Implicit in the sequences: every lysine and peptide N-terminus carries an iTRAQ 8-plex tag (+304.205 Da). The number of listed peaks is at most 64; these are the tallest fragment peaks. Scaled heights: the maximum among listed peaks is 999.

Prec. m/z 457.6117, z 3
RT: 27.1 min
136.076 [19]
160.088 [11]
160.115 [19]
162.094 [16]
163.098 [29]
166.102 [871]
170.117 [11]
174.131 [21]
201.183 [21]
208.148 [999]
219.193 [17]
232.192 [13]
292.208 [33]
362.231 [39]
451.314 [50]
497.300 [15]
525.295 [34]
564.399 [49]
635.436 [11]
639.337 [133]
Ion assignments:
b3	639.337
y1	451.314
y2	564.399
b1	362.231
b2	525.295
immonium Y	136.076
a2	497.300
y3	635.436
Potential peptides: {"GYNPALK": "fairly high"}
Modified residues: only the fixed ones; Elemental formula: C49[13C]14H103N15[15N]2O16; Mass error: -3.4 ppm; Cleavages seen: 6 of 6; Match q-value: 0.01; Measured neutral mass: 1369.813 Da; Cleavage: one end was not made by the enzyme

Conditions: The sample analysed here came from Bos taurus. Digestion: trypsin. The instrument in this experiment was LTQ Orbitrap; ions were fragmented by HCD.